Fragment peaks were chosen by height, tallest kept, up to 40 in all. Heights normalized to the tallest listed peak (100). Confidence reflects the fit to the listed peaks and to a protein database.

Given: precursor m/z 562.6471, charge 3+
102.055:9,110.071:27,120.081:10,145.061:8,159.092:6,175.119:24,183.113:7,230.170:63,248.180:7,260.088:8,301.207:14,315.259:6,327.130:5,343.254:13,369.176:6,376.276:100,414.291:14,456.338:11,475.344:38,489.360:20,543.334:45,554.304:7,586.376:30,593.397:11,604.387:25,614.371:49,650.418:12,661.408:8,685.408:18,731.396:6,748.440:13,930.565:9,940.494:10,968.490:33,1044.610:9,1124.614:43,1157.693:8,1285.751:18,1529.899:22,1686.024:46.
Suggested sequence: GPSLQGDLAVSGDIK[TMT6plex] 90%
Mods: a TMT 6/10/11-plex tag on K15; Formula: C70[13C]4H125N18[15N]O25; Mass error: -0.2 ppm; Bond coverage: 5 of 14; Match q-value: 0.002; Organism: Homo sapiens; Residues whose order the peaks leave open: G1-V10
Peaks accounted for: 376.28 = y1, 489.36 = y2, 604.39 = y3, 661.41 = y4, 748.44 = y5, 586.38 = y3-H2O, 260.09 = internal SGD, 230.17 = whole tag

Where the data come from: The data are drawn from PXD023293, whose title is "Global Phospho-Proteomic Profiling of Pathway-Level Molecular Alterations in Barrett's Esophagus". This sample is of Homo sapiens origin. Pilot study mapping proteome and phosphoproteome changes in Barrett's esophagus lesions versus paired adjacent normal squamous tissue and biopsies from non-Barrett's patients. Two cohorts of ten biopsies each (discovery, deeply fractionated; validation, shallow) were TMT-multiplexed, with phosphopeptide enrichment. The sample: material: esophageal biopsy; multiplexed: Barrett's esophagus, paired adjacent normal and non-Barrett's control biopsies. Proteolysis: trypsin. The measurements were made on Q Exactive HF-X. The software merged each recognised isotope cluster into one peak at charge 1.